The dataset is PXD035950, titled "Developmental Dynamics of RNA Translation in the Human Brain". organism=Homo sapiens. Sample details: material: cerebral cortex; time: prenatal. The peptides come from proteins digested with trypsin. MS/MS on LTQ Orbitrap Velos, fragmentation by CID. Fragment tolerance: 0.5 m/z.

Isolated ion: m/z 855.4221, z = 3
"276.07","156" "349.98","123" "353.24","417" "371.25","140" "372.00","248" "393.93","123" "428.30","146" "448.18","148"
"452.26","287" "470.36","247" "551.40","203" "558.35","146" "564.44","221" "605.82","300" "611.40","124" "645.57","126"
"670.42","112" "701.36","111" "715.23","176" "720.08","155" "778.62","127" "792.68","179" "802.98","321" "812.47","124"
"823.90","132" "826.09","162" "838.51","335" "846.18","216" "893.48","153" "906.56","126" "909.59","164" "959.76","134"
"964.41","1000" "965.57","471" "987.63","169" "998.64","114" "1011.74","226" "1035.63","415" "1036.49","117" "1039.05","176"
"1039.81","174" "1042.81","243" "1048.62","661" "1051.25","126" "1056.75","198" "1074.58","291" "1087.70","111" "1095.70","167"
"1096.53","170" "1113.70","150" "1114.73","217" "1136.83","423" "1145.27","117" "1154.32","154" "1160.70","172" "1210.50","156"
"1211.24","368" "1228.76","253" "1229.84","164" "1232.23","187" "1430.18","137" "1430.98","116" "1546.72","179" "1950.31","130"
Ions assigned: 964.41 y(8)+, 1035.63 y(9)+ +A, 1136.83 y(10)+ +T, 371.25 b(3)+ +ELQ, 470.36 b(4)+ +V, 1228.76 b(11)+, 715.23 b(13)++ +TV, 1145.27 b(21)++, 558.35 y(5)-H2O+, 353.24 b(3)-H2O+, 605.82 b(11)-H2O++, 965.57 y(8)+ isotope, 1036.49 y(9)+ isotope, 1229.84 b(11)+ isotope
Proposed peptide: ELQVPSEQVAFTVTAWDSQTAEK
ID confidence: 0.90
Formula: C113H174N28O40; Calculated monoisotopic mass: 2563.2442 Da; Backbone bonds with an ion: 7 of 22; Protein: Cadherin-4 (CDH4, P55283); Protein positions: 90-112; Species: Homo sapiens; Neutral mass: 2563.244 Da; Residues the ladder does not order: E1-Q3, P5-F11, T12-V13, W16-A21, E22-K23